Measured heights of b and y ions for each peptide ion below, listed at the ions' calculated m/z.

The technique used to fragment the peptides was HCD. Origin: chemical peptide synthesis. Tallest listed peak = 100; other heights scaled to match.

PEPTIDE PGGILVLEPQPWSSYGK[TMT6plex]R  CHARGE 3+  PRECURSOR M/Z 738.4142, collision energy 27
155.08	4	b2
175.12	2	y1
212.10	13	b3
325.19	36	b4
438.27	33	b5
537.34	26	b6
605.33	7	y8(2+)
650.42	8	b7
669.36	2	y9(2+)
717.89	100	y10(2+)
779.47	11	b8
782.41	45	y11(2+)
838.95	84	y12(2+)
888.49	53	y13(2+)
945.03	39	y14(2+)
1001.57	1	y15(2+)
1030.08	3	y16(2+)
1058.59	3	y17(2+)
1209.66	2	y8

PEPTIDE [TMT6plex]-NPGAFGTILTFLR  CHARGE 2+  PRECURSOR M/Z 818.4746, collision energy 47
175.12	81	y1
288.20	10	y2
344.21	100	b1
435.27	10	y3
441.27	7	b2
498.29	22	b3
536.32	10	y4
569.32	38	b4
598.35	6	y11(2+)
649.40	7	y5
716.39	10	b5
773.41	14	b6
874.46	21	b7
920.56	8	y8
987.55	4	b8
1195.68	4	y11
1292.74	11	y12

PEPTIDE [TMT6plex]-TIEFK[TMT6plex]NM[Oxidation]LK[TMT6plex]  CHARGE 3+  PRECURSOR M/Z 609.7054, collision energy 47
331.22	100	b1
376.28	97	y1
444.30	39	b2
489.36	36	y2
539.34	24	b5(2+)
573.34	84	b3
596.36	18	b6(2+)
692.41	21	y7(2+)
720.41	25	b4

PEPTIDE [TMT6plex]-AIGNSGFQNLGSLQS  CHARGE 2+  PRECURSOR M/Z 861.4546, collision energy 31
234.11	67	y2
301.21	37	b1
347.19	14	y3
414.29	50	b2
471.31	8	b3
585.36	44	b4
672.39	42	b5
729.41	89	b6
876.48	100	b7
1004.54	84	b8
1118.58	87	b9
1231.66	52	b10
1288.68	30	b11
1375.72	25	b12
1488.80	9	b13

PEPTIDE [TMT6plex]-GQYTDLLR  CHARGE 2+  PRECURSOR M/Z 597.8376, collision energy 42
175.12	87	y1
287.19	13	b1
288.20	9	y2
401.29	65	y3
415.25	35	b2
516.31	5	y4
578.31	18	b3
617.36	3	y5
679.36	8	b4
780.43	3	y6
794.39	100	b5
907.47	13	b6
908.48	9	y7

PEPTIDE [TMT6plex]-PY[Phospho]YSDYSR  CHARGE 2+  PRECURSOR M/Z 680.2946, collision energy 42
175.12	64	y1
262.15	18	y2
327.22	2	b1
425.21	100	y3
540.24	6	y4
570.25	20	b2
627.27	6	y5
733.32	9	b3
790.34	6	y6
820.35	3	b4
935.37	36	b5
1033.37	3	y7
1098.44	2	b6